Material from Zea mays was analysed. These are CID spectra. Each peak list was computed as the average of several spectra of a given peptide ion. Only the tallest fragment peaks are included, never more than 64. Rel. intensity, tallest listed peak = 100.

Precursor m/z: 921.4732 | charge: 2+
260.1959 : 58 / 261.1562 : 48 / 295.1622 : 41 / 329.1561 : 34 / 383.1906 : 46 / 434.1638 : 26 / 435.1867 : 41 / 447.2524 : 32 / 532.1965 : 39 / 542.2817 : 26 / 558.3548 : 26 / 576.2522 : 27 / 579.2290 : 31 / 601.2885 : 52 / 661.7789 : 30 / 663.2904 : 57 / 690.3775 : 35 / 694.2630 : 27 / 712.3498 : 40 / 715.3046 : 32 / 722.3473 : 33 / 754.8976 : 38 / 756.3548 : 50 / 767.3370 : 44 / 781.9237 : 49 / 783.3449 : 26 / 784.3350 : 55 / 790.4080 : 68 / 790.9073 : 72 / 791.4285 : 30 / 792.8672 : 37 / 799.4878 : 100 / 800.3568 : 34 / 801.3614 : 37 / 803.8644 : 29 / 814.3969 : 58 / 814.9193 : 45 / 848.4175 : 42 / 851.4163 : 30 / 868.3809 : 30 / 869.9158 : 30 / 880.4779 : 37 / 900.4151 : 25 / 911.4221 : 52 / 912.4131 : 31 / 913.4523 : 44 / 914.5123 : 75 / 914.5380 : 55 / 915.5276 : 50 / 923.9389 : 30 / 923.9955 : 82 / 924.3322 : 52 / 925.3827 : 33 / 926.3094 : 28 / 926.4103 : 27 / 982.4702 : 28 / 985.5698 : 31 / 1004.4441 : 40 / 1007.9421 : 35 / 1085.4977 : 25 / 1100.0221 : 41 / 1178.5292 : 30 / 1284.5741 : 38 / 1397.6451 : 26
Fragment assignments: y_8+ = 799.4878, y_16++ iso1 = 790.9073, y_16++ = 790.4080, y_2+ = 260.1959, b_6+ = 663.2904, y_9+ = 914.5380, b_15++ = 756.3548, y_9+ iso1 = 915.5276, y_16-NH3++ = 781.9237, b_17++ = 848.4175, y_15++ = 754.8976, b_13+ = 1284.5741, y_14++ = 690.3775, b_7+ = 800.3568, y_10+ = 985.5698, b_5+ = 576.2522, b_16-NH3++ = 783.3449, b_14+ = 1397.6451, y_5+ = 558.3548
Leading candidate: FDAELSHGAN[+0.9840]AGLINALK
How sure: very strong
Other possibilities: none
Modifications: deamidation on N10 | Calculated monoisotopic mass: 1840.9319 Da | Share of listed intensity explained: 34% | Residues whose order the peaks leave open: F1-D2, A11-L13